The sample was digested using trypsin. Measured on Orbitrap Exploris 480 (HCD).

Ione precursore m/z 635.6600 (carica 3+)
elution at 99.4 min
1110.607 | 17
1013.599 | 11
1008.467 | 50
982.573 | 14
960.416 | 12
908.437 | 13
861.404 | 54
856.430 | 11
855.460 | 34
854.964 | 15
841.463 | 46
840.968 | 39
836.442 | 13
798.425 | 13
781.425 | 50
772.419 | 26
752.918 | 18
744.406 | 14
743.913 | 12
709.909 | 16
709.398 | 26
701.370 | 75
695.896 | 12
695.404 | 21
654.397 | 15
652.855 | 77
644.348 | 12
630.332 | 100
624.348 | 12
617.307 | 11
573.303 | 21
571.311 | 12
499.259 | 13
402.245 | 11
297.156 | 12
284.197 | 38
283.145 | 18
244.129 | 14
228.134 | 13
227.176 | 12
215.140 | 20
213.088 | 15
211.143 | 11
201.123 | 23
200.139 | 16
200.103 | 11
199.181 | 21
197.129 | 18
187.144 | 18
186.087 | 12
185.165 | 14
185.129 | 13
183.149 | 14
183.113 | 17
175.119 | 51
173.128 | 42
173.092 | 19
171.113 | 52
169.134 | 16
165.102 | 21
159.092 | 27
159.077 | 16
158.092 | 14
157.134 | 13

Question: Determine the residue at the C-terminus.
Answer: Arginine (R)

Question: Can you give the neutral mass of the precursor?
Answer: It comes to 1903.958 Da, via (m/z − 1.00728) × 3.

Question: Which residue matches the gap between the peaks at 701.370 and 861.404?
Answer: The interval measures 160.034 and matches cysteine (C) with carbamidomethylation, residue mass 160.031.

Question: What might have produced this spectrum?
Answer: AVILTGADGVFC[+57.0215]AGGNLNR
Probability: 0.99

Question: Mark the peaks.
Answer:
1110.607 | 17 [?]
1013.599 | 11 [?]
1008.467 | 50 [y9]
982.573 | 14 [?]
960.416 | 12 [?]
908.437 | 13 [?]
861.404 | 54 [y8]
856.430 | 11 [?]
855.460 | 34 [?]
854.964 | 15 [?]
841.463 | 46 [?]
840.968 | 39 [?]
836.442 | 13 [?]
798.425 | 13 [b9]
781.425 | 50 [?]
772.419 | 26 [?]
752.918 | 18 [?]
744.406 | 14 [?]
743.913 | 12 [?]
709.909 | 16 [?]
709.398 | 26 [?]
701.370 | 75 [y7]
695.896 | 12 [?]
695.404 | 21 [?]
654.397 | 15 [?]
652.855 | 77 [?]
644.348 | 12 [?]
630.332 | 100 [y6]
624.348 | 12 [?]
617.307 | 11 [?]
573.303 | 21 [y5]
571.311 | 12 [?]
499.259 | 13 [y4-NH3]
402.245 | 11 [y3]
297.156 | 12 [?]
284.197 | 38 [b3]
283.145 | 18 [?]
244.129 | 14 [?]
228.134 | 13 [?]
227.176 | 12 [?]
215.140 | 20 [?]
213.088 | 15 [?]
211.143 | 11 [?]
201.123 | 23 [?]
200.139 | 16 [?]
200.103 | 11 [?]
199.181 | 21 [?]
197.129 | 18 [?]
187.144 | 18 [?]
186.087 | 12 [internal AGG]
185.165 | 14 [?]
185.129 | 13 [?]
183.149 | 14 [?]
183.113 | 17 [?]
175.119 | 51 [y1]
173.128 | 42 [?]
173.092 | 19 [?]
171.113 | 52 [b2]
169.134 | 16 [?]
165.102 | 21 [?]
159.092 | 27 [?]
159.077 | 16 [?]
158.092 | 14 [y1-NH3]
157.134 | 13 [?]

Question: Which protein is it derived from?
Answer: Acyl-CoA hydratase (paaG, Q1LPR7), residues 50 to 68.

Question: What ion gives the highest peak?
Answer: m/z 630.332 is due to y6, that is, the last 6 residues (GGNLNR), charge 1+.

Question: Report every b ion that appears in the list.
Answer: b2, b3 and b9.